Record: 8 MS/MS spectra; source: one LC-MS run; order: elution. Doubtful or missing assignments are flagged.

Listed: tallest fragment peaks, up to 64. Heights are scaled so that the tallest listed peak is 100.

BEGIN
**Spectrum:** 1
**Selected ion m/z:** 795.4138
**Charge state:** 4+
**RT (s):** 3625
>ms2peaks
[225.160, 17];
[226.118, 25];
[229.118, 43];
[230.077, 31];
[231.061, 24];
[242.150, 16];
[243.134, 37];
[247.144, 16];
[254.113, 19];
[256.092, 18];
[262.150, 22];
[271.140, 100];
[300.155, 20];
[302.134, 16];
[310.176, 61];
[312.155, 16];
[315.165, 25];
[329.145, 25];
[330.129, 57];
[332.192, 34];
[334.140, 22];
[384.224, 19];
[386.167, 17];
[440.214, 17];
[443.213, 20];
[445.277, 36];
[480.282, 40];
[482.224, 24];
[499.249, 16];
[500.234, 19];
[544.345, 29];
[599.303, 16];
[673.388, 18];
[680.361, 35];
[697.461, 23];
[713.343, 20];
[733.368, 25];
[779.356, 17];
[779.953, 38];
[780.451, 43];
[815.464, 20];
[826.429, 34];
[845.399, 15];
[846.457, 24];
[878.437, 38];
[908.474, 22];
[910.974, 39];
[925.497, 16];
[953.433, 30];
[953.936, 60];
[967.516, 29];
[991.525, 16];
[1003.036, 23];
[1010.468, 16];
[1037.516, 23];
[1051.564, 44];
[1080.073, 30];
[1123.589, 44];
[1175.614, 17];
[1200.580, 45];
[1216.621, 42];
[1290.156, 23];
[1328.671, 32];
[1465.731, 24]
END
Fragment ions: 310.176 -> y2; 480.282 -> y4; 680.361 -> y6; 908.474 -> y8; 1037.516 -> y9; 1200.580 -> y10; 1328.671 -> y11; 1465.731 -> y12; 733.368 -> y12(2+); 846.457 -> y14(2+); 910.974 -> y15(2+); 967.516 -> y16(2+); 1003.036 -> y17(2+); 1051.564 -> y18(2+); 1080.073 -> y19(2+); 1123.589 -> y20(2+); 1216.621 -> y22(2+); 1290.156 -> y23(2+); 384.224 -> b4; 499.249 -> b5; 482.224 -> b5-NH3; 226.118 -> internal-GPA; 271.140 -> internal-GVN; 300.155 -> internal-LDA; 329.145 -> internal-VND; 334.140 -> internal-FGE; 386.167 -> internal-GVND
Top hit: IGVNDVFGESGPALELLHKYELDAEGIYK with an M+2 precursor
Match probability: 85%
Lower-ranked matches: IGVN(+0.98)DVFGESGPALELLHKYELDAEGIYK with an M+1 precursor, probability 15%
The extra dalton could be deamidation or an isotope peak.
Modifications: none | Formula: C145H222N34O46 | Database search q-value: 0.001 | Measured neutral mass: 3177.626 Da (M+2 peak)

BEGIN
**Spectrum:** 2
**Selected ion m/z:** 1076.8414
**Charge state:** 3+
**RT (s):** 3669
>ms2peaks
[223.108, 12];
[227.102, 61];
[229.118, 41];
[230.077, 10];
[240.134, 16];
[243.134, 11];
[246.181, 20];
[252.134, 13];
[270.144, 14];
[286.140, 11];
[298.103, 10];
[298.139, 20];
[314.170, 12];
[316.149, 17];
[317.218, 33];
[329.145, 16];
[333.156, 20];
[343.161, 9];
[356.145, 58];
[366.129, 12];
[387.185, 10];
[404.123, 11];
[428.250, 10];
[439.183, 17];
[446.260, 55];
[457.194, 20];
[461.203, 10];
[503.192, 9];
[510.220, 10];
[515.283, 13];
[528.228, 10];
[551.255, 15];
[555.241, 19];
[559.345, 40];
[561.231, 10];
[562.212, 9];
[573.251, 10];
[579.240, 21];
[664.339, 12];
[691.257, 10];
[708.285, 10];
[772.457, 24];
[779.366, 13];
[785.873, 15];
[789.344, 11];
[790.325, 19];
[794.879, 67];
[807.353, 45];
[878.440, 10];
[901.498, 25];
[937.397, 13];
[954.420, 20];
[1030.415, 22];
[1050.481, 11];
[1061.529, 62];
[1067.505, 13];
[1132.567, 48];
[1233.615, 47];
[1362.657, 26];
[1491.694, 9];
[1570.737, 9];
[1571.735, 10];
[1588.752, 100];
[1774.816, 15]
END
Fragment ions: 246.181 -> y2; 317.218 -> y3; 446.260 -> y4; 559.345 -> y5; 772.457 -> y7; 901.498 -> y8; 1061.529 -> y9; 1132.567 -> y10; 1233.615 -> y11; 1362.657 -> y12; 1491.694 -> y13; 1588.752 -> y14; 794.879 -> y14(2+); 1774.816 -> y16; 229.118 -> b2; 316.149 -> b3; 708.285 -> b6; 807.353 -> b7; 954.420 -> b8; 1067.505 -> b9; 428.250 -> y4-H2O; 1570.737 -> y14-H2O; 1571.735 -> y14-NH3; 785.873 -> y14-H2O(2+); 298.139 -> b3-H2O; 461.203 -> b4-H2O; 691.257 -> b6-NH3; 789.344 -> b7-H2O; 790.325 -> b7-NH3; 937.397 -> b8-NH3; 1050.481 -> b9-NH3; 227.102 -> internal-EP; 230.077 -> internal-DN; 243.134 -> internal-IE; 286.140 -> internal-VEG; 314.170 -> internal-IEA; 329.145 -> internal-DNV; 343.161 -> internal-ENV; 356.145 -> internal-EPE; 366.129 -> internal-SYD; 387.185 -> internal-GTVE; 404.123 -> internal-C(+57.02)EN; 457.194 -> internal-PEET; 503.192 -> internal-C(+57.02)ENV; 528.228 -> internal-PEETA
Top hit: DLSYDNVFIGTVEGEPEETAC(+57.02)ENVIEAVK with an M+1 precursor
Match probability: 99%
Lower-ranked matches: none close
Modifications: carbamidomethylation on C21 | Formula: C139H215N33O53S | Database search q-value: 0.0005 | Measured neutral mass: 3227.502 Da (M+1 peak)

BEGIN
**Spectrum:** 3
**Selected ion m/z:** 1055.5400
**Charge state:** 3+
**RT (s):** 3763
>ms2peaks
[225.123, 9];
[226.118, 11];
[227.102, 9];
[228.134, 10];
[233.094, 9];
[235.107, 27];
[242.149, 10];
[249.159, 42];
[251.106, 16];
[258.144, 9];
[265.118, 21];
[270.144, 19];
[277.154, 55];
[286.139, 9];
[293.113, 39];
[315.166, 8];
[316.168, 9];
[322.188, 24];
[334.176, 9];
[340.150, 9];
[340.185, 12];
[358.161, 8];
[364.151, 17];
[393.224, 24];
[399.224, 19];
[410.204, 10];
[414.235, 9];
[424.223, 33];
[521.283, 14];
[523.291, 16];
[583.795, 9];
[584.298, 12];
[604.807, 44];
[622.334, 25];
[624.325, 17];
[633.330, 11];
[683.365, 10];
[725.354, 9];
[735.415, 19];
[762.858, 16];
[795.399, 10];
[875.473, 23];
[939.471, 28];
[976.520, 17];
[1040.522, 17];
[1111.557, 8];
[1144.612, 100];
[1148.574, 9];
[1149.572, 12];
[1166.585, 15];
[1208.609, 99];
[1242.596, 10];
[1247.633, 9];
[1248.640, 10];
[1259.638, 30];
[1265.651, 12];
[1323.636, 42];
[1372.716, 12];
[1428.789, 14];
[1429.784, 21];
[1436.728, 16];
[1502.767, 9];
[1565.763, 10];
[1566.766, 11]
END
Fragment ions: 322.188 -> y2; 393.224 -> y3; 521.283 -> y4; 622.334 -> y5; 735.415 -> y6; 939.471 -> y8; 1040.522 -> y9; 1111.557 -> y10; 1208.609 -> y11; 604.807 -> y11(2+); 1323.636 -> y12; 1436.728 -> y13; 1565.763 -> y14; 277.154 -> b2; 424.223 -> b3; 523.291 -> b4; 795.399 -> b7; 1166.585 -> b11; 1265.651 -> b12; 875.473 -> y8-CH4SO; 976.520 -> y9-CH4SO; 1144.612 -> y11-CH4SO; 1259.638 -> y12-CH4SO; 1372.716 -> y13-CH4SO; 1148.574 -> b11-H2O; 1247.633 -> b12-H2O; 249.159 -> a2; 228.134 -> internal-AGV; 235.107 -> internal-AY; 265.118 -> internal-YE-CO; 270.144 -> internal-PAT; 293.113 -> internal-YE; 315.166 -> internal-VNT; 316.168 -> internal-FVS-H2O; 334.176 -> internal-FVS; 340.150 -> internal-EID-H2O; 358.161 -> internal-EID; 364.151 -> internal-AYE; 414.235 -> internal-VNTV; 1149.572 -> b11-H2O iso1; 1248.640 -> b12-H2O iso1; 1566.766 -> y14 iso1
Top hit: YLFVSNAGVNTVVAYEIDPATGM(+15.99)LTQAFR with an M+1 precursor
Match probability: 99%
Lower-ranked matches: none close
Modifications: oxidation on M23 | Formula: C143H219N35O44S | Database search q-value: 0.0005 | Measured neutral mass: 3163.598 Da (M+1 peak)

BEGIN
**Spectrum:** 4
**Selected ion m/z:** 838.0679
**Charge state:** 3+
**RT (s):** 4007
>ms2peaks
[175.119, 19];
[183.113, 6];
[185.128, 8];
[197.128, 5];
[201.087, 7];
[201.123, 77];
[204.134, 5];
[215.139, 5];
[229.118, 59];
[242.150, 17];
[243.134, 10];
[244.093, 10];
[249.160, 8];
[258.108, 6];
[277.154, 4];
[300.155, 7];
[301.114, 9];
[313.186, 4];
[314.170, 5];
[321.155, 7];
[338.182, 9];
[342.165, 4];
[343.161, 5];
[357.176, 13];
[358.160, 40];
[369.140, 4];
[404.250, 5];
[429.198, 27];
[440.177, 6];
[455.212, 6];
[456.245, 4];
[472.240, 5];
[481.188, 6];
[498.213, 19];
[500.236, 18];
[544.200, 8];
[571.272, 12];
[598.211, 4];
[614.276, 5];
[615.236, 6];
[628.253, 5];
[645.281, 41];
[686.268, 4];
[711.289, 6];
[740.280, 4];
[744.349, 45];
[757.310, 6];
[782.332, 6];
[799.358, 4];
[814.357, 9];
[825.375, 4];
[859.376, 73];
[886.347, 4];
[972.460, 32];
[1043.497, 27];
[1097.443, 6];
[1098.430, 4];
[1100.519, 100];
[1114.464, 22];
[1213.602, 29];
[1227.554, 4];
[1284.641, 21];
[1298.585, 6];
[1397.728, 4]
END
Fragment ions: 175.119 -> y1; 338.182 -> y2; 498.213 -> y3; 645.281 -> y4; 744.349 -> y5; 859.376 -> y6; 972.460 -> y7; 1043.497 -> y8; 1100.519 -> y9; 1213.602 -> y10; 1284.641 -> y11; 1397.728 -> y12; 229.118 -> b2; 358.160 -> b3; 429.198 -> b4; 500.236 -> b5; 571.272 -> b6; 814.357 -> b8; 1114.464 -> b11; 1227.554 -> b12; 1298.585 -> b13; 321.155 -> y2-NH3; 481.188 -> y3-NH3; 628.253 -> y4-NH3; 1097.443 -> b11-NH3; 201.123 -> a2; 472.240 -> a5; 185.128 -> internal-LA; 201.087 -> internal-EA; 215.139 -> internal-LE-CO; 242.150 -> internal-AIG; 243.134 -> internal-LE; 244.093 -> internal-NE; 300.155 -> internal-AID; 301.114 -> internal-NEG; 313.186 -> internal-AIGA; 314.170 -> internal-LEA; 343.161 -> internal-EAAA; 357.176 -> internal-NEL
Top hit: DLEAAANEGNELAIGAIDVFC(+57.02)YR with an M+1 precursor
Match probability: 99%
Lower-ranked matches: none close
Modifications: carbamidomethylation on C21 | Formula: C108H167N29O38S | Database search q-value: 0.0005 | Measured neutral mass: 2511.182 Da (M+1 peak)

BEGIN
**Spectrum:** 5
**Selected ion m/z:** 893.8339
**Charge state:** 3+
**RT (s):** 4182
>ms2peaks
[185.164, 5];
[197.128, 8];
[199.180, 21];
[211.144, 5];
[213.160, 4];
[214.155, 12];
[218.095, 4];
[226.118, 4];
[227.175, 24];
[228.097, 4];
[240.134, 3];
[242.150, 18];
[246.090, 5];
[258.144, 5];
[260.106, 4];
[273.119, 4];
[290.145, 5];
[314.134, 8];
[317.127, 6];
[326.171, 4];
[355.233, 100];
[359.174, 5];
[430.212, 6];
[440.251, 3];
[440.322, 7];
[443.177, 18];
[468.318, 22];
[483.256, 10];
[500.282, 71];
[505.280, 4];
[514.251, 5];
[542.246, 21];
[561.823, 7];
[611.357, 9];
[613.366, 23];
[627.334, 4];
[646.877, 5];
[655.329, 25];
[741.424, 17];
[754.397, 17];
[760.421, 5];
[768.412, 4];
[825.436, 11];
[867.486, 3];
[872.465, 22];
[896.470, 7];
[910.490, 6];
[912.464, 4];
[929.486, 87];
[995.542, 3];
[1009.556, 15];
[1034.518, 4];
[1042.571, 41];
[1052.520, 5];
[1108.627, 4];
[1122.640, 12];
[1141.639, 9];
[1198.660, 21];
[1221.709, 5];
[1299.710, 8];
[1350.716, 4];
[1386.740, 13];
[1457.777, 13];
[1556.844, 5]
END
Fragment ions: 290.145 -> y2; 500.282 -> y4; 613.366 -> y5; 741.424 -> y6; 872.465 -> y7; 929.486 -> y8; 1042.571 -> y9; 1141.639 -> y10; 1198.660 -> y11; 1299.710 -> y12; 1386.740 -> y13; 1457.777 -> y14; 1556.844 -> y15; 227.175 -> b2; 355.233 -> b3; 468.318 -> b4; 910.490 -> b8; 1009.556 -> b9; 1122.640 -> b10; 1221.709 -> b11; 273.119 -> y2-NH3; 483.256 -> y4-NH3; 912.464 -> y8-NH3; 199.180 -> a2; 440.322 -> a4; 185.164 -> internal-VL-CO; 211.144 -> internal-IP; 213.160 -> internal-VL; 214.155 -> internal-LQ-CO; 240.134 -> internal-VAS-H2O; 242.150 -> internal-LQ; 258.144 -> internal-VAS; 260.106 -> internal-MQ; 314.134 -> internal-PTD; 317.127 -> internal-GMQ; 326.171 -> internal-PID; 430.212 -> internal-IGMQ; 440.251 -> internal-QIPT; 443.177 -> internal-PTDE; 542.246 -> internal-PTDEV; 655.329 -> internal-PTDEVL
Top hit: LLQIPTDEVLVASTGVIGMQLPIDR with an M+1 precursor
Match probability: 99%
Lower-ranked matches: none close
Modifications: none | Formula: C119H204N30O37S | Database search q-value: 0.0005 | Measured neutral mass: 2678.480 Da (M+1 peak)

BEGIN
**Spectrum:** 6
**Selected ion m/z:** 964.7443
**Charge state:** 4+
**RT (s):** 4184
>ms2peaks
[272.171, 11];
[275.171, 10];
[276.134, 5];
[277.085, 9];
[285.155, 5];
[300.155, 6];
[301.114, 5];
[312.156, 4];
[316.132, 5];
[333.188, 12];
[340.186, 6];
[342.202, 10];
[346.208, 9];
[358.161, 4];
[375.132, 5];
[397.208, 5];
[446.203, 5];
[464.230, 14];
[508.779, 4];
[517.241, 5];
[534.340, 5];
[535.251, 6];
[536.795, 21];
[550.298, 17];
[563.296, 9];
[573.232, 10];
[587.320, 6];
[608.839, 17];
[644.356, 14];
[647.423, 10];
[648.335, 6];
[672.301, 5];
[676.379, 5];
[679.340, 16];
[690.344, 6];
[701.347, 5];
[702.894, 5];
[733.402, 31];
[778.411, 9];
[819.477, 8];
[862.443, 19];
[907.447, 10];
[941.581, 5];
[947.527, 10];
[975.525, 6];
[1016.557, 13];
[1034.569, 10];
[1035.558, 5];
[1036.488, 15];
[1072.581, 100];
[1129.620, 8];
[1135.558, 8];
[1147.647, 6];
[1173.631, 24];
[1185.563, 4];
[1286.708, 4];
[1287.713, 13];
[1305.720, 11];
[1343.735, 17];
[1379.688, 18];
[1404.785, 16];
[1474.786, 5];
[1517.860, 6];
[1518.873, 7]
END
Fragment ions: 333.188 -> y3; 464.230 -> y4; 563.296 -> y5; 676.379 -> y6; 733.402 -> y7; 862.443 -> y8; 975.525 -> y9; 1072.581 -> y10; 536.795 -> y10(2+); 1173.631 -> y11; 587.320 -> y11(2+); 1286.708 -> y12; 1343.735 -> y13; 1474.786 -> y14; 534.340 -> b5; 647.423 -> b6; 819.477 -> b8; 947.527 -> b10; 1034.569 -> b11; 1147.647 -> b12; 1305.720 -> b14; 1404.785 -> b15; 702.894 -> b15(2+); 1517.860 -> b16; 1016.557 -> b11-H2O; 508.779 -> b11-H2O(2+); 1129.620 -> b12-H2O; 608.839 -> b13-H2O(2+); 1287.713 -> b14-H2O; 644.356 -> b14-H2O(2+); 285.155 -> internal-LNG; 300.155 -> internal-LEG; 301.114 -> internal-NGE; 340.186 -> internal-PLE; 375.132 -> internal-C(+57.02)VD; 397.208 -> internal-PLEG; 1518.873 -> b16 iso1
Top hit: IIVAHLGN(+0.98)GASISAVLNGEC(+57.02)VDTSMGLTPLEGLVMGTR with an M+2 precursor
Match probability: 90%
Lower-ranked matches: none close
Modifications: deamidation on N8 and carbamidomethylation on C20 | Formula: C164H277N45O55S3 | Measured neutral mass: 3854.948 Da (M+2 peak)

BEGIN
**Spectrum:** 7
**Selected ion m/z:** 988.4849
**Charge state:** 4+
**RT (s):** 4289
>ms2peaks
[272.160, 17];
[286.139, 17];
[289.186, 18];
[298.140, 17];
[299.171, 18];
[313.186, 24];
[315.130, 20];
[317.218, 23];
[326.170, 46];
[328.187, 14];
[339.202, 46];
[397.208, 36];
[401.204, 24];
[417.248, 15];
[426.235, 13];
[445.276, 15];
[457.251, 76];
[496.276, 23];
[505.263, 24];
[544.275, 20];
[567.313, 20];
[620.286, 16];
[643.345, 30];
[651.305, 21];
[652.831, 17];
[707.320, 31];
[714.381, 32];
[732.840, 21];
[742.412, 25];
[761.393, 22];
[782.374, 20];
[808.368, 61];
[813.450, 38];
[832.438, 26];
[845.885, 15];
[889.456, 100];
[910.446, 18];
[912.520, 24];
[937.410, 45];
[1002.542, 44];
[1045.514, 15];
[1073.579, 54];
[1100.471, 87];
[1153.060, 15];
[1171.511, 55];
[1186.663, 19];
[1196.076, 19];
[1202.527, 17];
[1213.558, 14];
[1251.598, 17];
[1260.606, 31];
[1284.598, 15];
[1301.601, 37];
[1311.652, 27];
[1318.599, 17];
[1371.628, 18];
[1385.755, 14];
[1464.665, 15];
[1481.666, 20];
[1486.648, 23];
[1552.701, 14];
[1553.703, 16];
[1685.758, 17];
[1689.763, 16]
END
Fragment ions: 289.186 -> y3; 505.263 -> y5; 620.286 -> y6; 707.320 -> y7; 808.368 -> y8; 937.410 -> y9; 1100.471 -> y10; 1171.511 -> y11; 1284.598 -> y12; 1371.628 -> y13; 1486.648 -> y14; 1685.758 -> y16; 397.208 -> b4; 496.276 -> b5; 567.313 -> b6; 714.381 -> b7; 813.450 -> b8; 912.520 -> b9; 272.160 -> y3-NH3; 401.204 -> y4-NH3; 286.139 -> internal-LN(+0.98)G; 298.140 -> internal-APE; 299.171 -> internal-VAQ; 313.186 -> internal-ALQ; 315.130 -> internal-AQD; 326.170 -> internal-PEV; 328.187 -> internal-VLN(+0.98); 417.248 -> internal-VAFV; 544.275 -> internal-PEVAF; 643.345 -> internal-PEVAFV
Top hit: VAPEVAFVVLN(+0.98)GNYALQAGYSVAQDSLAYETSDSEAAK with an M+2 precursor
Match probability: 70%
Lower-ranked matches: VAPEVAFVVLNGN(+0.98)YALQAGYSVAQDSLAYETSDSEAAK with an M+2 precursor, probability 10%; VAPEVAFVVLNGNYALQAGYSVAQDSLAYETSDSEAAK with an M+3 precursor, probability 5%
The extra dalton could be deamidation or an isotope peak.
Measured neutral mass: 3949.910 Da (M+2 peak)

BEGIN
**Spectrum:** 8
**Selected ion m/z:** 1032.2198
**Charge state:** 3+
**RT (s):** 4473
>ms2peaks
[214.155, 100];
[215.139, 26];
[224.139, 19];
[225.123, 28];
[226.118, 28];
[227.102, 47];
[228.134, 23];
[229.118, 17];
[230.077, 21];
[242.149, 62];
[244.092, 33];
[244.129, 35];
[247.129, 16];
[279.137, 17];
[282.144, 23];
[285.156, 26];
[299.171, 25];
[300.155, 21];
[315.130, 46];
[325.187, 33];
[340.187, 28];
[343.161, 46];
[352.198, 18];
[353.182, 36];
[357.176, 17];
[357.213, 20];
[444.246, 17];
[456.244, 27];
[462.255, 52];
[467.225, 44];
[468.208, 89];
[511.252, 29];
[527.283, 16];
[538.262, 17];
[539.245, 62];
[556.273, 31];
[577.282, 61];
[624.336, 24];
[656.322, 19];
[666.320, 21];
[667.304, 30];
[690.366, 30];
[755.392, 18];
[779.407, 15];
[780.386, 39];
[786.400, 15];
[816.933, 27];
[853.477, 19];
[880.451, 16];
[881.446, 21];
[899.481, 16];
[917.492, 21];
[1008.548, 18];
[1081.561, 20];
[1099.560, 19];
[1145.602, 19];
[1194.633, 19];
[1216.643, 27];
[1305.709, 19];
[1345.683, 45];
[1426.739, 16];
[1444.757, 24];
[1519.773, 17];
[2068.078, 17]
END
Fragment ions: 247.129 -> y2; 462.255 -> y4; 577.282 -> y5; 690.366 -> y6; 917.492 -> y8; 1145.602 -> y10; 1216.643 -> y11; 1345.683 -> y12; 1444.757 -> y13; 2068.078 -> y19; 1426.739 -> y27(2+); 242.149 -> b2; 299.171 -> b3; 556.273 -> b6; 229.118 -> y2-H2O; 444.246 -> y4-H2O; 899.481 -> y8-H2O; 224.139 -> b2-H2O; 225.123 -> b2-NH3; 282.144 -> b3-NH3; 352.198 -> b4-H2O; 353.182 -> b4-NH3; 467.225 -> b5-H2O; 468.208 -> b5-NH3; 538.262 -> b6-H2O; 539.245 -> b6-NH3; 666.320 -> b7-H2O; 667.304 -> b7-NH3; 780.386 -> b8-NH3; 880.451 -> b9-H2O; 1008.548 -> b10-H2O; 1519.773 -> b15-NH3; 816.933 -> b16-NH3(2+); 214.155 -> a2; 215.139 -> internal-LT; 227.102 -> internal-PE; 228.134 -> internal-NL; 230.077 -> internal-DN; 244.092 -> internal-GAD; 244.129 -> internal-DK; 285.156 -> internal-IGN; 300.155 -> internal-EIG; 315.130 -> internal-DAQ; 340.187 -> internal-PEI; 343.161 -> internal-IDN; 357.176 -> internal-LGAD; 357.213 -> internal-IDK; 456.244 -> internal-TKPE; 511.252 -> internal-PEIGN; 624.336 -> internal-PEIGNL
Top hit: QLGADAQLTKPEIGNLVEAIDNLIDKSID with an M+1 precursor
Match probability: 98%
Lower-ranked matches: none close
Modifications: none | Formula: C134H225N35O48 | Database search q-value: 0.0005 | Measured neutral mass: 3093.638 Da (M+1 peak)

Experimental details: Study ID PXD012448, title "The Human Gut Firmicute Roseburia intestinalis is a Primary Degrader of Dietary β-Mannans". Source species: Roseburia intestinalis L1-82. Experimental condition: strain: L1-82; genome: PRJNA30005; medium: YCFA with 0.5% glucose; time: mid-exponential phase. Protease: trypsin. The spectra come from Q Exactive, and fragmentation was by HCD.